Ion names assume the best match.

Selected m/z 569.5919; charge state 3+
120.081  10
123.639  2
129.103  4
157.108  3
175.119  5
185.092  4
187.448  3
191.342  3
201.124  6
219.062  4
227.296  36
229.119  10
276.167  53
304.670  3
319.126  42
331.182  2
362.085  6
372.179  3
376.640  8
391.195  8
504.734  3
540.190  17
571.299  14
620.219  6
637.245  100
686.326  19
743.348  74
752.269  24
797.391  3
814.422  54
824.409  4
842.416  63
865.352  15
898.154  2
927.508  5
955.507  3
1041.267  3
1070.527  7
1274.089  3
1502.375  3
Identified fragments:
- y5, 637.245
- b6, 743.348
- b7, 842.416
- a7, 814.422
- y2, 276.167
- y5++, 319.126
- y6, 752.269
- b5, 686.326
- y4, 540.190
- y7, 865.352
- b4, 571.299
- int ID, 229.119
- y6++, 376.640
- y3, 391.195
- b9, 1070.527
- int DPC[Methylthio], 362.085
- y5-NH3, 620.219
- int ID-CO, 201.124
- y1, 175.119
- a8, 927.508
- b7-H2O, 824.409
- b8, 955.507
- b6++, 372.179
- y1-H2O, 157.108
Top candidate: RLWDDGVIDPC[Methylthio]DTR (confidence 99%)
Chemical formula: C71H111N21O24S2 | Mass error: -0.8 ppm | Measured neutral mass: 1705.754 Da | Order not shown by the fragments: R1-D4

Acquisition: The sample was taken from Arabidopsis thaliana. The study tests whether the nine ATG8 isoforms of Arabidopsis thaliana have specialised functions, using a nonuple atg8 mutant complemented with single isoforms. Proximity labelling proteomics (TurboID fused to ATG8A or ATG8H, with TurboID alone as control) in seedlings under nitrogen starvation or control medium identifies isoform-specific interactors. Recorded for this sample: strain: Col-0; material: seedlings, 7-day-old; extract: streptavidin pull-down of biotinylated proteins, on-bead trypsin digest. The proteins were cleaved with trypsin. Spectra were acquired by HCD fragmentation; the instrument was Orbitrap Exploris 480.